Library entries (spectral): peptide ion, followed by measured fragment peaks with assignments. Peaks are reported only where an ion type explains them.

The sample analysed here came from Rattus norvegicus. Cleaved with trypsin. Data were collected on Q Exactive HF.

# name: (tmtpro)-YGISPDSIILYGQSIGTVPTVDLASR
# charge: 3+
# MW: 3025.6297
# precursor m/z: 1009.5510
# m/z,Relative intensity,Annotation
136.076,137,immonium Y
175.119,78,y1
213.087,60,int(PD)
282.109,118,int(SPD-H2O)
300.119,82,int(SPD)
413.203,56,int(ISPD)
446.272,226,y4
468.278,59,b1
638.384,301,b3
707.405,60,b4-H2O
725.416,631,b4
858.468,1000,y8
937.495,185,b6
957.537,180,y9
1006.517,584,b7-H2O
1024.528,624,b7
1058.585,240,y10
1097.596,93,y11-H2O
1109.617,132,a8
1115.606,936,y11
1119.600,592,b8-H2O
1137.612,783,b8
1228.692,292,y12
1250.697,701,b9
1315.724,249,y13
1363.781,383,b10
1443.782,67,y14
1482.789,78,y15-H2O
1500.803,250,y15
1526.845,93,b11
1583.868,54,b12
1663.867,115,y16
$$$$
Confidence in the match: 99%

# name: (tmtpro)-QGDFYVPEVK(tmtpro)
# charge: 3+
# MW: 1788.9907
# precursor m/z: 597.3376
# m/z,Relative intensity,Annotation
120.081,277,immonium F
136.076,772,immonium Y
199.108,221,int(PE-CO)
227.102,292,int(PE)
305.214,120,intact tag
326.171,47,int(VPE)
433.273,106,b1
451.320,501,y1
550.388,481,y2
605.321,653,b3
661.420,45,y3-H2O
679.430,290,y3
724.395,127,a4
752.389,1000,b4
758.472,33,y4-H2O
776.483,983,y4
887.457,298,a5
915.452,725,b5
986.526,51,a6
1014.521,135,b6
$$$$
Confidence in the match: 99%

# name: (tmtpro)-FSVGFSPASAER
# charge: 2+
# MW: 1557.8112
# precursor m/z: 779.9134
# m/z,Relative intensity,Annotation
120.081,246,immonium F
175.119,730,y1
256.129,124,int(SPA)
305.214,315,intact tag
424.288,278,a1
452.283,519,b1
539.315,387,b2
610.388,135,a3
613.294,226,y6-NH3
630.321,373,y6
638.383,294,b3
695.406,351,b4
717.353,230,y7
814.480,142,a5
842.473,412,b5
864.420,170,y8
911.494,208,b6-H2O
921.442,370,y9
922.445,428,y9 M+1
929.505,676,b6
1020.511,379,y10
1107.543,1000,y11
$$$$
Confidence in the match: 99%